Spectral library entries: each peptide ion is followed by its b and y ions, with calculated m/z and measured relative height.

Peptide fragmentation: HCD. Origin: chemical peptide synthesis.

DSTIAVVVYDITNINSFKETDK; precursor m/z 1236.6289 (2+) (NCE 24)
[
304.1139 → 22 <b3>
488.2351 → 69 <b5>
492.2300 → 21 <y4>
587.3035 → 100 <b6>
620.3250 → 33 <y5>
686.3719 → 89 <b7>
785.4404 → 85 <b8>
943.4807 → 37 <y16^2+>
968.4683 → 44 <y8>
1028.5334 → 30 <y18^2+>
1081.5524 → 22 <y9>
1195.5953 → 54 <y10>
1296.6431 → 55 <y11>
1409.7271 → 46 <y12>
1524.7540 → 50 <y13>
1687.8174 → 54 <y14>
1786.8857 → 31 <y15>
1885.9542 → 45 <y16>
]

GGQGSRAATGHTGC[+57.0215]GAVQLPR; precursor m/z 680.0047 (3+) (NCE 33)
[
115.0502 → 3 <b2>
175.1190 → 8 <y1>
243.1088 → 3 <b3>
272.1717 → 22 <y2>
385.2558 → 9 <y3>
450.7396 → 4 <y8^2+>
490.7365 → 39 <b11^2+>
513.3143 → 19 <y4>
541.2603 → 30 <b12^2+>
543.2634 → 4 <b6>
569.7711 → 13 <b13^2+>
598.3036 → 10 <y11^2+>
612.3828 → 19 <y5>
614.3005 → 2 <b7>
649.7864 → 12 <b14^2+>
677.3383 → 2 <y13^2+>
678.2971 → 14 <b15^2+>
683.4199 → 11 <y6>
685.3376 → 9 <b8>
712.8568 → 2 <y14^2+>
713.8157 → 21 <b16^2+>
740.4413 → 46 <y7>
763.3499 → 11 <b17^2+>
786.3853 → 15 <b9>
827.3792 → 14 <b18^2+>
843.4067 → 79 <b10>
883.9212 → 4 <b19^2+>
898.4526 → 10 <y18^2+>
900.4720 → 39 <y8>
957.4935 → 100 <y9>
980.4656 → 24 <b11>
1058.5411 → 68 <y10>
1252.6215 → 3 <y12>
]

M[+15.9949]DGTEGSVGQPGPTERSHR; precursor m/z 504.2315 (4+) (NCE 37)
[
175.1190 → 30 <y1>
263.0696 → 5 <b2>
278.1591 → 4 <y4^2+>
346.1809 → 7 <y9^3+>
399.2099 → 4 <y3>
421.1388 → 7 <b4>
441.7307 → 6 <y7^2+>
470.2414 → 26 <y8^2+>
518.7678 → 100 <y9^2+>
582.7971 → 5 <y10^2+>
611.3078 → 30 <y11^2+>
694.2349 → 6 <b7>
]

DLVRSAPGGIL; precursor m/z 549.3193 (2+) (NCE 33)
[
132.1019 → 20 <y1>
229.1183 → 4 <b2>
245.1860 → 5 <y2>
321.6821 → 1 <b6^2+>
328.1867 → 1 <b3>
370.2085 → 1 <b7^2+>
398.7192 → 3 <b8^2+>
427.2299 → 7 <b9^2+>
456.2816 → 7 <y5>
483.7720 → 1 <b10^2+>
484.2878 → 3 <b4>
571.3198 → 2 <b5>
614.3508 → 7 <y7>
642.3569 → 21 <b6>
739.4097 → 1 <b7>
770.4519 → 2 <y8>
796.4312 → 6 <b8>
853.4526 → 100 <b9>
869.5203 → 3 <y9>
966.5367 → 20 <b10>
]